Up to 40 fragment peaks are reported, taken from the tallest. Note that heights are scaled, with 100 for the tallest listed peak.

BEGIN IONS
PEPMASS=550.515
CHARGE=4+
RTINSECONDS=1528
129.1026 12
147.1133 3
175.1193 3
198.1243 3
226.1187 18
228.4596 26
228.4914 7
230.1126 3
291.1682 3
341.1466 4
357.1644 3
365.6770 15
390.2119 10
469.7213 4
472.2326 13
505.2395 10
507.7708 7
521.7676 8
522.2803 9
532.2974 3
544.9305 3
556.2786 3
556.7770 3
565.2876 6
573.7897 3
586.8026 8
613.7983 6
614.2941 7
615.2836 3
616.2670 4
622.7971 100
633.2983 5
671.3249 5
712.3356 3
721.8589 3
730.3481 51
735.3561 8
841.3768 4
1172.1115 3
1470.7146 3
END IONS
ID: RREEEVSGVSDPQPQDAGSR - 0.99
Modified residues: none
Formula: C87H143N31O36
Monoisotopic mass: 2198.0312 Da
Explained intensity: 76%
Protein: E3 SUMO-protein ligase CBX4 (CBX4, O00257)
Position in protein: 327-346
Organism: Homo sapiens
Measured neutral mass: 2198.031 Da
Residues whose order the peaks leave open: R1-G8, A17-S19
Identified fragments:
175.1193	y1
198.1243	int. PQ-CO
226.1187	int. PQ
341.1466	int. DPQ
357.1644	y7-NH3++
365.6770	y7++
390.2119	y4
469.7213	y9-NH3++
472.2326	b8++
505.2395	y5
521.7676	b9++
556.2786	b10-H2O++
556.7770	b10-NH3++
565.2876	b10++
613.7983	b11-H2O++
614.2941	b11-NH3++
615.2836	y6-H2O
616.2670	y6-NH3
622.7971	b11++
633.2983	y6
671.3249	b12++
712.3356	y7-H2O
730.3481	y7
735.3561	b13++
841.3768	y8-NH3

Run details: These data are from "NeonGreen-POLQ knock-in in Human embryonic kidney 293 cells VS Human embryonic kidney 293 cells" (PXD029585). The sample under study is from Homo sapiens. Sample details: strain: HEK-293T; material: nuclear extract; extract: mNeonGreen-Trap immunoprecipitation. Peptides were produced with trypsin as the protease. Measured on Orbitrap Exploris 480 (HCD).